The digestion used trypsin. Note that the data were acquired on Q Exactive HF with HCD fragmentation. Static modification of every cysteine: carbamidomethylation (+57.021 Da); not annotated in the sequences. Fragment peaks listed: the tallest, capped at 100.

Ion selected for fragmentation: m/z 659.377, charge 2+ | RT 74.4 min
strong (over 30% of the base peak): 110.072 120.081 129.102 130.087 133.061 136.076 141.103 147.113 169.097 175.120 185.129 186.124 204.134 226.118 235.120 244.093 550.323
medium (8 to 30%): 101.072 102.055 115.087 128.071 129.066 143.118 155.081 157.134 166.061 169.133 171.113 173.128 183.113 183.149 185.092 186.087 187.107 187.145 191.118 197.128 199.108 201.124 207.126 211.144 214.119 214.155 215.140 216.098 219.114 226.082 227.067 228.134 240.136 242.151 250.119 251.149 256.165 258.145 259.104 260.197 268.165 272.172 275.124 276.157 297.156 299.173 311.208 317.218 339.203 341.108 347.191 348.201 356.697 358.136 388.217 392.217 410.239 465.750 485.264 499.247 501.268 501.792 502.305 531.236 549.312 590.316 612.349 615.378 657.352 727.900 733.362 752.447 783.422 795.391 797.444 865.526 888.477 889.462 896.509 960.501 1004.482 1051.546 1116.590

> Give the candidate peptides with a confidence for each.
  FAPHLHINAIGK	99%

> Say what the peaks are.
imm(H) (110.07), imm(F) (120.08), y1-H2O (129.10), y1-NH3 (130.09), y1 (147.11), y2-H2O (186.12), y2-NH3 (187.11), a2 (191.12), y2 (204.13), b2 (219.11), internal-AIG (242.15), internal-INA (299.17), y3 (317.22), internal-PHL (348.20), b8^2+ (465.75), y5-NH3 (485.26), b9^2+ (501.27), y9^2+ (501.79), y5 (502.31), y10^2+ (550.32), y6 (615.38), y7 (752.45), y8 (865.53)

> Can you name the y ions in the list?
y1, y2, y3, y5, y6, y7, y8, y9 and y10.

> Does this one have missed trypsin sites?
Count: 0.

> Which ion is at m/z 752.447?
The ion observed at m/z 752.447 is y7. It represents the last 7 residues (HINAIGK), charge 1+.

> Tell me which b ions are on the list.
b2, b8 and b9.